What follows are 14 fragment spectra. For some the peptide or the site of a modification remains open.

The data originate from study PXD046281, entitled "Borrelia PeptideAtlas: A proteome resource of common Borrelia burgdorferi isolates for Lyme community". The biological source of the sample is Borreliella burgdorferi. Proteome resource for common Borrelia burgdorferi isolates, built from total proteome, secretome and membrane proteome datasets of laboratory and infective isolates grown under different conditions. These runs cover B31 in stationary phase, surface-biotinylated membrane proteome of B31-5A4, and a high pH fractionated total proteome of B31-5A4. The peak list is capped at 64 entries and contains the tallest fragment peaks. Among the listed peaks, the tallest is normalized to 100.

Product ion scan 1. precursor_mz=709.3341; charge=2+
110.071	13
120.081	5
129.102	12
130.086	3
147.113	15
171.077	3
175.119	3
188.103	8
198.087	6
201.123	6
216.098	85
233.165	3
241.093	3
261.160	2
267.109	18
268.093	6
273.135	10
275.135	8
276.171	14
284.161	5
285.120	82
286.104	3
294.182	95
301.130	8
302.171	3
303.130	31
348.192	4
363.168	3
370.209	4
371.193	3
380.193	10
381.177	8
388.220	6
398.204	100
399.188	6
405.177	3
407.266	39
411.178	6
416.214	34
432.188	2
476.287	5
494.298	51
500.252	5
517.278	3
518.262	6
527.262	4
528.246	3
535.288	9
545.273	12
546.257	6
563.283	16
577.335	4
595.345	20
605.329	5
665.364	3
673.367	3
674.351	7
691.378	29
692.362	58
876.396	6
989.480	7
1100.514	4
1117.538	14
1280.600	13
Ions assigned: nothing assigned
Peptide: no confident match
Observed mass: 1416.654 Da

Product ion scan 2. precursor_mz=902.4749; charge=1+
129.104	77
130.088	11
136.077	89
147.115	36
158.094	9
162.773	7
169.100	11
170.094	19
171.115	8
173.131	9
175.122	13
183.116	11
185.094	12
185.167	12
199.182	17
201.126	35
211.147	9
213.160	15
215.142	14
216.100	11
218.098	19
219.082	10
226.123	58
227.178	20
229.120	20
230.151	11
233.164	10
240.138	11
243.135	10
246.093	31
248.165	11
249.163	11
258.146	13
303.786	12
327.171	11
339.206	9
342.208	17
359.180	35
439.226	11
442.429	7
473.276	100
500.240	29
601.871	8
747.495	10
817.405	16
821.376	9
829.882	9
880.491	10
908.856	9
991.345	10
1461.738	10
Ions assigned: nothing assigned
Peptide: unidentified
Observed mass: 901.468 Da

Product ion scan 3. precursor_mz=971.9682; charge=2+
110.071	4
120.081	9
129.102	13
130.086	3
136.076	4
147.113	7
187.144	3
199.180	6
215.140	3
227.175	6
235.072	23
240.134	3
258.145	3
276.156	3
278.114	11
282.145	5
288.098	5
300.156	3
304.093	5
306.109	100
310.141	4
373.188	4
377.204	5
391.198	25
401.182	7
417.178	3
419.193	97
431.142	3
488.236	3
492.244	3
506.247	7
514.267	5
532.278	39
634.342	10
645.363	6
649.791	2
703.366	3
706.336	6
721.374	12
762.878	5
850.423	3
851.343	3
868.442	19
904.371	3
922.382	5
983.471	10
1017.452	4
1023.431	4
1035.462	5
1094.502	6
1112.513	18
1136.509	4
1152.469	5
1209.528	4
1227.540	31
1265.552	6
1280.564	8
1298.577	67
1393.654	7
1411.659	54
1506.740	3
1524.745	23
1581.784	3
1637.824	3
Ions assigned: nothing assigned
Peptide: unknown
Observed mass: 1941.922 Da

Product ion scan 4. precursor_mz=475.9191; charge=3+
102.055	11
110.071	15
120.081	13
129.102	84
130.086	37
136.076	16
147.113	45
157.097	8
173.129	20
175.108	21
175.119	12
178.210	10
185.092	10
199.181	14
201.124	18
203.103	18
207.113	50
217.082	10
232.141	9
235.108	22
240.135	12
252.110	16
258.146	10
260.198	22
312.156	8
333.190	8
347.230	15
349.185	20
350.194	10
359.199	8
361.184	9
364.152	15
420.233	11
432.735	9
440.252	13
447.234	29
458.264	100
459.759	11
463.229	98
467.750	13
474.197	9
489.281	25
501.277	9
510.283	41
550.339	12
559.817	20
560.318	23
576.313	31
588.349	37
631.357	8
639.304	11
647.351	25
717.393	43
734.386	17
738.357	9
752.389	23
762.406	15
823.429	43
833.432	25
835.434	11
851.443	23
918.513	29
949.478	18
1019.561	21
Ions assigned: nothing assigned
Peptide: no reliable match
Observed mass: 1424.735 Da

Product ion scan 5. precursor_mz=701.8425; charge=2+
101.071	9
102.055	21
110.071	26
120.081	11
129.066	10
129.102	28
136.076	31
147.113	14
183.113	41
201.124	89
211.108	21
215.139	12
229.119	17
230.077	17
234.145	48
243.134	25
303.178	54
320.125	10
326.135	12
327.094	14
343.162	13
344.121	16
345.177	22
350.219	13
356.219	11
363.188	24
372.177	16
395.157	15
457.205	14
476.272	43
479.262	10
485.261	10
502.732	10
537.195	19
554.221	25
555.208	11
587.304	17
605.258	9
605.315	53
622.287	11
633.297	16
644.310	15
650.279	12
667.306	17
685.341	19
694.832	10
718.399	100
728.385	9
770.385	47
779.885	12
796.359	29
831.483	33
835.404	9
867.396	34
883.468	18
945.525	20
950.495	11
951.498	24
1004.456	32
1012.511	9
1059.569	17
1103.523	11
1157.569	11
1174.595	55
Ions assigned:
- 147.113: y1
- 234.145: y2
- 363.188: y3
- 476.272: y4
- 605.315: y5
- 356.219: b3
- 129.102: y1-H2O
- 345.177: y3-H2O
- 587.304: y5-H2O
- 102.055: imm E
- 120.081: imm F
Peptide: LLES(ph)FKEIESK (98%)
Monoisotopic mass: 1401.6793 Da
Share of listed intensity explained: 20%
Cleavages seen: 6 of 10
Observed mass: 1401.670 Da

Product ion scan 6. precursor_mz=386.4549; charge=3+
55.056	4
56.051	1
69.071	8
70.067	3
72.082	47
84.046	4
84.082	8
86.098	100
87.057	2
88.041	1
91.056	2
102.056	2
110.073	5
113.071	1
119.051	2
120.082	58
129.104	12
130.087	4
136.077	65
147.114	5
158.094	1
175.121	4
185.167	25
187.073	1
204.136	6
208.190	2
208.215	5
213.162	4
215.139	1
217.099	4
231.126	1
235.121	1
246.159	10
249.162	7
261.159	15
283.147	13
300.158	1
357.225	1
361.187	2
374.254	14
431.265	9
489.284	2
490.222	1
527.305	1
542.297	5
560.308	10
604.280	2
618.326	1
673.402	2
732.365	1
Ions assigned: nothing assigned
Peptide: unassigned
Observed mass: 1156.343 Da

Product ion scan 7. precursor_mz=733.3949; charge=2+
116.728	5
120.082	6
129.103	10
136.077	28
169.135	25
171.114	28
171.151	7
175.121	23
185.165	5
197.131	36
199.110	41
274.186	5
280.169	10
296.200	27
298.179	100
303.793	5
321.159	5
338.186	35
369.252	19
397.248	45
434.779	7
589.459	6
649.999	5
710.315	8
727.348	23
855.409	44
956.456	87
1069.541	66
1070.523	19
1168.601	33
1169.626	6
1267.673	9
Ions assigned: nothing assigned
Peptide: no peptide assigned
Observed mass: 1464.775 Da

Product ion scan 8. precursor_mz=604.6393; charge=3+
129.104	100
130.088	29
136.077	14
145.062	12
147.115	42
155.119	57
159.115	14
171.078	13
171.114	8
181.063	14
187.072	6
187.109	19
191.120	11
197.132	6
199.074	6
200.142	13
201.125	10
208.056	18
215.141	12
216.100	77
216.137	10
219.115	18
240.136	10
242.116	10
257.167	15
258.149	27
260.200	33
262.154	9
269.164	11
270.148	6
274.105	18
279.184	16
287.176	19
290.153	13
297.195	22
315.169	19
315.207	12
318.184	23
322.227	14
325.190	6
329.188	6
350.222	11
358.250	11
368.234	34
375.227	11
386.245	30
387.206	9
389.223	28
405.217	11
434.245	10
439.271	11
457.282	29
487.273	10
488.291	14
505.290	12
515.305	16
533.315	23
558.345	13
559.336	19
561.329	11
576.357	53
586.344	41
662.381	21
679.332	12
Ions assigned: nothing assigned
Peptide: not identified
Observed mass: 1810.896 Da

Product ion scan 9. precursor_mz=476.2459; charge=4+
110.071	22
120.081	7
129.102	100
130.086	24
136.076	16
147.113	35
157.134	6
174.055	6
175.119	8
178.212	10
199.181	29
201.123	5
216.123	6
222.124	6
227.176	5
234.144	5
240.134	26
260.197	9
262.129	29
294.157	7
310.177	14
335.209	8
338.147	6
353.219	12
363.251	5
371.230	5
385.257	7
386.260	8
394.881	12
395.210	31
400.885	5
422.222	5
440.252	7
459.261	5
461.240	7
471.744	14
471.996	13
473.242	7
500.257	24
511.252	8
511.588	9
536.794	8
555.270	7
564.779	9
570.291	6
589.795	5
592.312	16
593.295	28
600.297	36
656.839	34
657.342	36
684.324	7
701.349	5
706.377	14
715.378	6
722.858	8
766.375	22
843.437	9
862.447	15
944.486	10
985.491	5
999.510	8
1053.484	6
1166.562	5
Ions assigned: nothing assigned
Peptide: unknown
Observed mass: 1900.954 Da

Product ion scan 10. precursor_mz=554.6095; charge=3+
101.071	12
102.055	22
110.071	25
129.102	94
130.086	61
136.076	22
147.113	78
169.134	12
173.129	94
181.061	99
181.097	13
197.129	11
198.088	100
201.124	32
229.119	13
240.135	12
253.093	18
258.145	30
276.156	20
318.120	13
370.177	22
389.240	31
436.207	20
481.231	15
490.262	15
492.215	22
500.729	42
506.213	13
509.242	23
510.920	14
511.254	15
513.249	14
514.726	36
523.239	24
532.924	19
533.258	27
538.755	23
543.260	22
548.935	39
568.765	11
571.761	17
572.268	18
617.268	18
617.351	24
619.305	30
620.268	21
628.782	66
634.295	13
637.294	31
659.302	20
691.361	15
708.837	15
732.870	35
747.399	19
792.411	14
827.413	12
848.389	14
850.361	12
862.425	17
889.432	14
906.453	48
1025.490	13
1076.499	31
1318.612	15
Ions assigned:
- 147.113: y1
- 276.156: y2
- 389.240: y3
- 619.305: y5
- 747.399: y6
- 862.425: y7
- 1025.490: y8
- 513.249: y8^2
- 509.242: b4
- 637.294: b10^2
- 129.102: y1-H2O
- 130.086: y1-NH3
- 258.145: y2-H2O
- 197.129: b2-H3PO4
- 628.782: b10-NH3^2
- 548.935: parent-NH3^3
- 102.055: imm E
- 136.076: imm Y
Peptide: T(ph)LTIKYN(deam)KN(deam)DLEK (70%); or TLT(ph)IKYN(deam)KN(deam)DLEK (20%)
Localization is not certain.
Observed mass: 1660.807 Da

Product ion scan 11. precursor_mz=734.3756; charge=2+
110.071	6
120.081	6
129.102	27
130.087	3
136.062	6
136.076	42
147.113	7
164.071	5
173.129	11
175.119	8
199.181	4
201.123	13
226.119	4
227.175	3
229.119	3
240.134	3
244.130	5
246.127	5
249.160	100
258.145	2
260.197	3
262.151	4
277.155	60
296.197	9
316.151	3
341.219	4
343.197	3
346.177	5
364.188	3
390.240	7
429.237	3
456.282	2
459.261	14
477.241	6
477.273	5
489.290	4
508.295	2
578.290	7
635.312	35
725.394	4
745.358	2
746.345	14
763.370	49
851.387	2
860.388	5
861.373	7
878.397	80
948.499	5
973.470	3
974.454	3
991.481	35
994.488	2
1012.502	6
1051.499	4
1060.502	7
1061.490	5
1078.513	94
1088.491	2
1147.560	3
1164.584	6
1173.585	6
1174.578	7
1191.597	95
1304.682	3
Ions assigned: nothing assigned
Peptide: no reliable match
Observed mass: 1466.737 Da

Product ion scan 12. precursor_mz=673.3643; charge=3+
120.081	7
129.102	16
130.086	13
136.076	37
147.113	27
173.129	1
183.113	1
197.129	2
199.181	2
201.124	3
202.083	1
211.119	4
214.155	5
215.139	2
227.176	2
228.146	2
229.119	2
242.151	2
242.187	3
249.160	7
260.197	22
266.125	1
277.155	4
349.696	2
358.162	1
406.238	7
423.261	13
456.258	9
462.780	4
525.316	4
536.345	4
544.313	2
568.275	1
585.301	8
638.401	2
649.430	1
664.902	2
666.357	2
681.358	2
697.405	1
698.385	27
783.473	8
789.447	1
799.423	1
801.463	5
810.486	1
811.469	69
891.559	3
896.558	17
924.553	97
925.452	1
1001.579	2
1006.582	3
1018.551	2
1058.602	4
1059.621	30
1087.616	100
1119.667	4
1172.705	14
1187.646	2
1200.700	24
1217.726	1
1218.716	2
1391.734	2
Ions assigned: nothing assigned
Peptide: unidentified
Observed mass: 2017.071 Da

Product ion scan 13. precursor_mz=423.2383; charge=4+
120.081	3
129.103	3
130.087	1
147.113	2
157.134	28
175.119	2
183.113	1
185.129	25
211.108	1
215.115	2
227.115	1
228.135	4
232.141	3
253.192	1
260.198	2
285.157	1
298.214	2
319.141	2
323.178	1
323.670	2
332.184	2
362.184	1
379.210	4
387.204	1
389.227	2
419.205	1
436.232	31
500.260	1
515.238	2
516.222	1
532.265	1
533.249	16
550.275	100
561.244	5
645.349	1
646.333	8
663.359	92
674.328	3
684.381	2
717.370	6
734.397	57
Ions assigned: nothing assigned
Peptide: unassigned
Observed mass: 1688.924 Da

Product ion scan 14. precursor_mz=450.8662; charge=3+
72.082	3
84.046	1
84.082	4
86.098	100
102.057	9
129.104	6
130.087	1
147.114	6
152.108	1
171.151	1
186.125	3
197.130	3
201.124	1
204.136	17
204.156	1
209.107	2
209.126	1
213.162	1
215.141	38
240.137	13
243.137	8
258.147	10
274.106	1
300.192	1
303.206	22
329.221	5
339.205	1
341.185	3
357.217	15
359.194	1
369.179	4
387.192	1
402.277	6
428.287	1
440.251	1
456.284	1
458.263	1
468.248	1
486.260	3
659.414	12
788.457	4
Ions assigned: nothing assigned
Peptide: none found
Observed mass: 1349.577 Da